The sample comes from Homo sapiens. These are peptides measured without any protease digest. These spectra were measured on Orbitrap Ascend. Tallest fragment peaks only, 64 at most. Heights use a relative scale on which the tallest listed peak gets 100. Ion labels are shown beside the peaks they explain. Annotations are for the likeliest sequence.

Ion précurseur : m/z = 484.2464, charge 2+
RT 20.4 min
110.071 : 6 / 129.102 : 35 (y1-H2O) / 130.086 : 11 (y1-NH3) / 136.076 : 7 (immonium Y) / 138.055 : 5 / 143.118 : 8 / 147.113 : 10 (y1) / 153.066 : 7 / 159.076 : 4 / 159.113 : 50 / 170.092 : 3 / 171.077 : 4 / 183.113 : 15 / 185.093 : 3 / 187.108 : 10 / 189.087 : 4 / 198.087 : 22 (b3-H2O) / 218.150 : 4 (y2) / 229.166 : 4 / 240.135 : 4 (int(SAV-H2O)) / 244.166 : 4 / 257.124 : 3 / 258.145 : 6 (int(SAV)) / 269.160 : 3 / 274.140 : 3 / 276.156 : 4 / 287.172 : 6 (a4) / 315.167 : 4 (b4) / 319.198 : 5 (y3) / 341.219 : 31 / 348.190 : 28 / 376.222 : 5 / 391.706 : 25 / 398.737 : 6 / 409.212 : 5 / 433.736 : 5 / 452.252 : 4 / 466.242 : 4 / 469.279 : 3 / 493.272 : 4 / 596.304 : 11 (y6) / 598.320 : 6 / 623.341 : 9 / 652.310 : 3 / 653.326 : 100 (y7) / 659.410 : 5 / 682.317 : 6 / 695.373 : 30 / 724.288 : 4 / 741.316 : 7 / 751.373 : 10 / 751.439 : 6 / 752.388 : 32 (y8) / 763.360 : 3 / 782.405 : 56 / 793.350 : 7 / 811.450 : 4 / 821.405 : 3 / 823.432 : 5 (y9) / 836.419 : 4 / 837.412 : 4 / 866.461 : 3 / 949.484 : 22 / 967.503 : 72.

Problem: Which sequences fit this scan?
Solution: {"GSAVGGGYTAK": "99%"}